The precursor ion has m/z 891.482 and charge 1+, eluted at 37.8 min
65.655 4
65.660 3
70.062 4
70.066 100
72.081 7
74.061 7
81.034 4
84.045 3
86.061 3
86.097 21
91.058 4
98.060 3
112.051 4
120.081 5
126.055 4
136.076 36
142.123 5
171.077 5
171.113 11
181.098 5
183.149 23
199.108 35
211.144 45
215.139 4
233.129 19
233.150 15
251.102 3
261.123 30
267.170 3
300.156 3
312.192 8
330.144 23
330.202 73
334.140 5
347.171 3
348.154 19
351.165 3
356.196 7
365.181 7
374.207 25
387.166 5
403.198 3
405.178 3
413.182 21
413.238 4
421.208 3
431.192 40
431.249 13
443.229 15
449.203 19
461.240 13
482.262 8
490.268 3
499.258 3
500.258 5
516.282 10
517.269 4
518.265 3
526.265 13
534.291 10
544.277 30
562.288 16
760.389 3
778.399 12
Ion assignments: 70.066 is imm. P, 330.202 is y3, 211.144 is b2, 136.076 is imm. Y, 199.108 is int(TP), 261.123 is int(PY), 544.277 is b5-H2O, 374.207 is b3, 183.149 is a2, 330.144 is int(PYS-H2O), 86.097 is imm. L/I, 348.154 is int(PYS), 233.129 is int(PY-CO), 449.203 is int(PYST), 562.288 is b5, 233.150 is y2, 443.229 is b4-H2O, 461.240 is b4, 431.249 is y4, 778.399 is y7, 171.113 is int(TP-CO), 534.291 is a5, 312.192 is y3-H2O, 74.061 is imm. T, 181.098 is int(TP-H2O), 413.238 is y4-H2O, 215.139 is y2-H2O, 760.389 is b7, 251.102 is int(YS), 300.156 is int(TPT)
Potential peptides: {"IPYSTPTL": 0.99}
Intensity explained: 75%
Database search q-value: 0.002
Protein: BBSome complex assembly protein BBS10 (BBS10, Q8TAM1)
Precursor neutral mass: 890.475 Da

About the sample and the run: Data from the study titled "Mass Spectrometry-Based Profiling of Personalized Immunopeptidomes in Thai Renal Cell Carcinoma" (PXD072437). The biological material was derived from Homo sapiens. Immunopeptidomes of renal cell carcinoma tumours from 13 patients were profiled to find tumour-specific HLA class I ligands and neoantigens. Patient exome sequencing gave personalised protein databases. Peptides were identified by database search and de novo sequencing, and each tumour's peptides were fractionated and run as a fraction series. The sample: material: kidney tumour tissue; clinical group: renal cell carcinoma; extract: HLA class I immunopeptides (W6/32 immunoprecipitation); fraction: 3. The peptides were not produced by a protease digestion step. MS/MS acquired on Q Exactive HF.